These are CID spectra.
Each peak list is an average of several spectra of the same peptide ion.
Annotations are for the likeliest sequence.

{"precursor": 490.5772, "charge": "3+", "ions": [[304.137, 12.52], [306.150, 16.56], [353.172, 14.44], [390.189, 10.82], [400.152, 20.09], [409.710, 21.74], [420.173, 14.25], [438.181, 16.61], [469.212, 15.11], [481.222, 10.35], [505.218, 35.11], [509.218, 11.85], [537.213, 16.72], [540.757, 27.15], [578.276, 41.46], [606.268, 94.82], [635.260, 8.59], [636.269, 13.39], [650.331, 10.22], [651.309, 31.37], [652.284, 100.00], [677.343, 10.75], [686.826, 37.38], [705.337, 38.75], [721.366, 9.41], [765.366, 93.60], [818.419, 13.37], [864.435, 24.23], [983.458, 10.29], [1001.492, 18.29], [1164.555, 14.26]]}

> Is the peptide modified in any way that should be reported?
The answer is no.

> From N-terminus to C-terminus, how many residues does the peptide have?
The peptide has 12 residues.

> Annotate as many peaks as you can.
390.19 is y3 +ENK, 505.22 is y4 +D, 652.28 is y5 +F, 765.37 is y6 +L, 864.44 is y7 +V, 1001.49 is y8 +H, 1164.56 is y9 +Y, 651.31 is y10 2+ +H, 686.83 is y11 2+ +A, 306.15 is b3 +PAH, 469.21 is b4 +Y, 606.27 is b5 +H, 705.34 is b6 +V, 353.17 is b6 2+, 818.42 is b7 +L, 409.71 is b7 2+, 540.76 is b9 2+ +FD, 635.26 is y5-NH3, 578.28 is a5, 677.34 is a6, 438.18 is int HYH, 509.22 is int AHYH

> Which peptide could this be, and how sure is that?
PAHYHVLFDENK
Match confidence: secure

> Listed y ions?
y3, y4, y5, y6, y7, y8, y9, y10 and y11.

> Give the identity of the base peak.
m/z 652.284 is y5: the last 5 residues (FDENK), charge 1+.